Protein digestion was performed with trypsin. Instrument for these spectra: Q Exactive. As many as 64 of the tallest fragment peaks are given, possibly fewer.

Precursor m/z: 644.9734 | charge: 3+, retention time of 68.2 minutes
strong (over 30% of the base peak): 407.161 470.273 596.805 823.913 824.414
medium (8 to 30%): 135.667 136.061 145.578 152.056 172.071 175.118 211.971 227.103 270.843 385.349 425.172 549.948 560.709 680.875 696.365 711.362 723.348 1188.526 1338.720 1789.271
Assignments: y1 +R = 175.118 | y4 +PPT = 470.273 | y6 +PE = 696.365 | y10++ = 596.805 | y14++ = 823.913 | b2 +GN = 172.071 | y14++ isotope = 824.414
Top candidate: GNDPELDPNREPEPPTR, probability 0.90
Mods: none
Calculated monoisotopic mass: 1931.8973 Da
Precursor error: +0.5 ppm
Matched intensity: 48%
Backbone bonds with an ion: 6 of 16
Measured neutral mass: 1931.898 Da
Order taken from the database: G1-N2, P4-D7, P8-E11, P12-E13, P14-T16